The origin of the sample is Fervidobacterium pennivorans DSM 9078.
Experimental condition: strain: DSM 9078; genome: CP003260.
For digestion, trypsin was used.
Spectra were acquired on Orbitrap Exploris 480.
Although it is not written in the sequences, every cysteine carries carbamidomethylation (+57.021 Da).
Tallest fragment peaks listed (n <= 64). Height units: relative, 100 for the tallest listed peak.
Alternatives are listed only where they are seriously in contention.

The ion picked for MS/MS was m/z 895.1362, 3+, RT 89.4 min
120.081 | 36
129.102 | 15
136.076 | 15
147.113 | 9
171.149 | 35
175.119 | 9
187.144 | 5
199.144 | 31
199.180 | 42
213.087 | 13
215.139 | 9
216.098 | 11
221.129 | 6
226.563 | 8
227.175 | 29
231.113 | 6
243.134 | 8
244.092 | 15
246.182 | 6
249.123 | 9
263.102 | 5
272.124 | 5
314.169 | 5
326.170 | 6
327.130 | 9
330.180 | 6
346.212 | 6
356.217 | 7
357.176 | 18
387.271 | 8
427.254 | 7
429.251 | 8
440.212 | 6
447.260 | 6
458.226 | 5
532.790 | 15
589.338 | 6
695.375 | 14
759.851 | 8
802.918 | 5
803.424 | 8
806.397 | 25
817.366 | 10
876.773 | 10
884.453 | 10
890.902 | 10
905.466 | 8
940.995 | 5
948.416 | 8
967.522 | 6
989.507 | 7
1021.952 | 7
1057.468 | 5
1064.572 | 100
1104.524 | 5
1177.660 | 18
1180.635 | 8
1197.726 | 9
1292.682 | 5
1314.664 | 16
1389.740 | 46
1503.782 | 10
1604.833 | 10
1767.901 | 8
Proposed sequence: VVFTLNEIYTNPDIPSSYKDVIR (0.99)
PTMs: none | Precursor error: -1.4 ppm | Explained intensity: 68% | Bonds covered: 14 of 22 | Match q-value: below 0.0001 | Termini: one end was not made by the enzyme | Order not fixed by the main ion series: L5-E7, S16-D20, V21-I22
Peak annotations: y9 (1064.572) | y12 (1389.740) | Imm-F (120.081) | a2 (171.149) | b2 (199.144) | internal-LNE (357.176) | y10 (1177.660) | y9++ (532.790) | Imm-Y (136.076) | internal-NE (244.092) | y12++ (695.375) | internal-PD (213.087) | internal-TN (216.098) | y15++ (884.453) | y14 (1604.833) | y13 (1503.782) | y1 (175.119) | internal-FT (249.123) | internal-TL (215.139) | internal-NPD (327.130) | b4-H2O (429.251) | y3 (387.271) | y15 (1767.901) | b10 (1180.635) | b7 (803.424) | internal-EI (243.134) | y8 (967.522) | b3 (346.212) | b4 (447.260) | internal-FT-CO (221.129) | internal-FT-H2O (231.113) | internal-PDI (326.170) | internal-NPDI (440.212) | y10++ (589.338) | y11 (1292.682) | y16++ (940.995) | internal-TL-CO (187.144) | internal-TLNE (458.226) | y14++ (802.918) | internal-PSS (272.124)